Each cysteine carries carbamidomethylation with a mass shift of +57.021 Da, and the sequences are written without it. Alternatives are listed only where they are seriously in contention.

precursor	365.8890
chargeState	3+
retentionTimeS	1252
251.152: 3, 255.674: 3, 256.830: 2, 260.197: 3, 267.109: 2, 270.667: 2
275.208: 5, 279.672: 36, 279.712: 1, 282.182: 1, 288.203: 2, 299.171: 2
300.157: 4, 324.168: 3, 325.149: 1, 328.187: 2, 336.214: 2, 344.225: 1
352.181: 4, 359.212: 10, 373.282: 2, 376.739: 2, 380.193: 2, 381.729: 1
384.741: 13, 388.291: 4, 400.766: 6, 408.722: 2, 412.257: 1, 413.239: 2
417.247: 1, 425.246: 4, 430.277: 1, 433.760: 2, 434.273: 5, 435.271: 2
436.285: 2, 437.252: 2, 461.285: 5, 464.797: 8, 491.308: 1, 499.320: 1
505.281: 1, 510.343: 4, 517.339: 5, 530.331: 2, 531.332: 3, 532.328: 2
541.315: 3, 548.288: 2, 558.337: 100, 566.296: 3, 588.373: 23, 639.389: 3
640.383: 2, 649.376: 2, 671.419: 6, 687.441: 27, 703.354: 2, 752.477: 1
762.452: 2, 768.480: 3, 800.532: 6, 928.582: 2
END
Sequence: DLVPIPGTKR
Confidence: 0.99
Modifications: none; Chemical formula: C49H86N14O14; Source protein: Oxidoreductase, aldo/keto reductase family (MXAN_0303, Q1DFJ0); Taxon: Myxococcus xanthus; Order not fixed by the main ion series: D1-L2, G7-R10
Peak identities: 256.830 -> y7^3+ | 270.667 -> y5-18^2+ | 279.672 -> y5^2+ | 328.187 -> b3 | 336.214 -> y6^2+ | 384.741 -> y7^2+ | 425.246 -> b4 | 434.273 -> y8^2+ | 461.285 -> y4 | 541.315 -> y5-17 | 558.337 -> y5 | 671.419 -> y6 | 768.480 -> y7

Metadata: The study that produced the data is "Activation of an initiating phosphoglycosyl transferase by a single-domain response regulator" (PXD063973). Material from Myxococcus xanthus DK 1622 was analysed. Experimental condition: strain: DK1622 background; material: cells. The digest was prepared with trypsin. Run on Orbitrap Exploris 480, fragmented with HCD.